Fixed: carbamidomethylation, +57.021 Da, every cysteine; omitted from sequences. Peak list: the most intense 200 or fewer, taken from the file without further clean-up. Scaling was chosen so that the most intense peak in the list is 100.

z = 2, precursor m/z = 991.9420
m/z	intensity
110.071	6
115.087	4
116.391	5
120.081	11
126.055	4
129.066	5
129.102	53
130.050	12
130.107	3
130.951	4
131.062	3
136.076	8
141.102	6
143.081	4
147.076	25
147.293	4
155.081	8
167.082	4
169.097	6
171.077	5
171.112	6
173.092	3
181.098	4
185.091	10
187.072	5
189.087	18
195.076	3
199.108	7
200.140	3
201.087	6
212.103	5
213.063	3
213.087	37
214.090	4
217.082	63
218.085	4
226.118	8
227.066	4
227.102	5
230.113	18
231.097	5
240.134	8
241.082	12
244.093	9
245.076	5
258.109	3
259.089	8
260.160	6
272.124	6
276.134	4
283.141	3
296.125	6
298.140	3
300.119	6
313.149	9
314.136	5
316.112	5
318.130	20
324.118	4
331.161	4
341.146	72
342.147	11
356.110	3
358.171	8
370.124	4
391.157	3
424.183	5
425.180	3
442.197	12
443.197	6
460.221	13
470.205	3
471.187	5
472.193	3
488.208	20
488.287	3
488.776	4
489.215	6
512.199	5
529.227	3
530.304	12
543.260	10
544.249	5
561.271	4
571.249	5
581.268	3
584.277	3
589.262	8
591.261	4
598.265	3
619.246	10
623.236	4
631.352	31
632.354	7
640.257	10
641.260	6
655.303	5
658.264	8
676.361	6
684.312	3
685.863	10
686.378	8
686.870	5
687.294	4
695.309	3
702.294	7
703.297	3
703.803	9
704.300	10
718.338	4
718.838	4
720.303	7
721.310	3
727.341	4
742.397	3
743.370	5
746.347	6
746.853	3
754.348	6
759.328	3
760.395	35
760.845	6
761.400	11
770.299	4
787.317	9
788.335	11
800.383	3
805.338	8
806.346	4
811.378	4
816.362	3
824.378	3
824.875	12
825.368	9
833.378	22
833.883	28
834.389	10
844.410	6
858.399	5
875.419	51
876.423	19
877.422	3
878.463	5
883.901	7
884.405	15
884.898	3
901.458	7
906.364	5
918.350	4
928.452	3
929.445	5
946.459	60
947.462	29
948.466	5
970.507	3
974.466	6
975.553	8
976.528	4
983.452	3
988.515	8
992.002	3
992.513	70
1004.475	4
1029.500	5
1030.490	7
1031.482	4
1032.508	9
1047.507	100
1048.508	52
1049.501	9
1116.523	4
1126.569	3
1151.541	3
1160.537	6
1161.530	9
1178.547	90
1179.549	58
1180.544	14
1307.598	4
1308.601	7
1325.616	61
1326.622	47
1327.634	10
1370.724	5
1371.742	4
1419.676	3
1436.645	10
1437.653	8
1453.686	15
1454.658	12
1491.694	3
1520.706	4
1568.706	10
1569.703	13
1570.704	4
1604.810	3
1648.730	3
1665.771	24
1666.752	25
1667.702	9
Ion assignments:
y1: 147.076
y2: 260.160
y4: 530.304
y5: 631.352
y6: 760.395
y7: 875.419
y8: 946.459
y9: 1047.507
y10: 1178.547
y11: 1325.616
y12: 1453.686
y12(2+): 727.341
y13: 1568.706
y14(2+): 833.378
y15(2+): 883.901
b2: 217.082
b3: 318.130
b6: 658.264
b7: 805.338
y1-H2O: 129.066
y1-NH3: 130.050
y6-NH3: 743.370
y7-NH3: 858.399
y8-H2O: 928.452
y9-H2O: 1029.500
y9-NH3: 1030.490
y10-H2O: 1160.537
y10-NH3: 1161.530
y10-NH3(2+): 581.268
y11-H2O: 1307.598
y12-NH3: 1436.645
y12-H2O(2+): 718.338
y14-NH3: 1648.730
y14-H2O(2+): 824.378
y14-NH3(2+): 824.875
b3-H2O: 300.119
b5-H2O: 512.199
b6-H2O: 640.257
a2: 189.087
int TA-H2O: 155.081
int TP-CO: 171.112
int TA: 173.092
int TP-H2O: 181.098
int PD-CO: 185.091
int AD: 187.072
int TP: 199.108
int PD: 213.087
int DE-H2O: 227.066
int ET: 231.097
int DQ: 244.093
int DE: 245.076
int QF: 276.134
int TPD-H2O: 296.125
int TPD: 314.136
int ADE: 316.112
int PDQ: 341.146
int PDQFMT: 720.303
immonium F: 120.081
int PD isotope: 214.090
b2 isotope: 218.085
int PDQ isotope: 342.147
y5 isotope: 632.354
b6-H2O isotope: 641.260
y12-H2O(2+) isotope: 718.838
int PDQFMT isotope: 721.310
y6 isotope: 761.400
b7 isotope: 806.346
y14(2+) isotope: 833.883
y14(2+) 2nd isotope: 834.389
y7 isotope: 876.423
y7 2nd isotope: 877.422
y8 isotope: 947.462
y8 2nd isotope: 948.466
y9 isotope: 1048.508
y10 isotope: 1179.549
y10 2nd isotope: 1180.544
y11 isotope: 1326.622
y11 2nd isotope: 1327.634
y12-NH3 isotope: 1437.653
y13 isotope: 1569.703
y13 2nd isotope: 1570.704
Interpretation: SETPDQFMTADETRNLQ
Estimated confidence: 99%
Modified residues: none; Protein: CD44 antigen (CD44, P16070); Protein's organism: Homo sapiens; Order not fixed by the main ion series: S1-E2, R14-N15

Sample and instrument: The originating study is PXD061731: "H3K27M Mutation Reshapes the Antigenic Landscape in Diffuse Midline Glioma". Source organism: Homo sapiens. Enzyme: none (no digestion step). MS2 spectra: HCD, acquired on Orbitrap Exploris 480.